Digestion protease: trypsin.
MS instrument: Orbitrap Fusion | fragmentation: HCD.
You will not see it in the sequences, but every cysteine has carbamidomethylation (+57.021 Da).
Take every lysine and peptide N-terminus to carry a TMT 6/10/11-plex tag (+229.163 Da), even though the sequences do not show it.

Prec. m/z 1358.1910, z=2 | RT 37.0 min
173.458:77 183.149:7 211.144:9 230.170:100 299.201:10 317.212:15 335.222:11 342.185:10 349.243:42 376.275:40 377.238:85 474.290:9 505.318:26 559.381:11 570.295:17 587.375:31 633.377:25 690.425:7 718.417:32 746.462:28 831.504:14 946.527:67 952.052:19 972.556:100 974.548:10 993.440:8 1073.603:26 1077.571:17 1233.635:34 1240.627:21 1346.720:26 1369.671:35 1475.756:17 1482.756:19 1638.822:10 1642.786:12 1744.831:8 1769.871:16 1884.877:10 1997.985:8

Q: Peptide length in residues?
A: Its length is 18 residues.

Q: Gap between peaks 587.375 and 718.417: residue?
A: The distance between the peaks is 131.042, which fits the residue mass of methionine (M), 131.040.

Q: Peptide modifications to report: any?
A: No reportable modification.

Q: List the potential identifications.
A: FPLMLDMYELCTPELQEK - firm

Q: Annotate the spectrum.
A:
* 376.28 = y1
* 505.32 = y2
* 633.38 = y3
* 746.46 = y4
* 972.56 = y6
* 1073.60 = y7
* 1233.64 = y8
* 1346.72 = y9
* 1475.76 = y10
* 1638.82 = y11
* 1769.87 = y12
* 1884.88 = y13
* 1997.99 = y14
* 377.24 = b1
* 474.29 = b2
* 587.38 = b3
* 718.42 = b4
* 831.50 = b5
* 946.53 = b6
* 1077.57 = b7
* 1240.63 = b8
* 1369.67 = b9
* 1482.76 = b10
* 1642.79 = b11
* 349.24 = a1
* 559.38 = a3
* 690.43 = a4
* 183.15 = internal PL-CO
* 211.14 = internal PL
* 342.19 = internal PLM
* 570.30 = internal PLMLD
* 230.17 = intact tag

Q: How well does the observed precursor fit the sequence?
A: Referenced to the computed m/z of 1358.1960, the error is -3.7 ppm.

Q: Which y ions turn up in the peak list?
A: y1, y2, y3, y4, y6, y7, y8, y9, y10, y11, y12, y13 and y14.

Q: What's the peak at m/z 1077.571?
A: mz=1077.571; ion=b7; description=the first 7 residues (FPLMLDM), charge 1+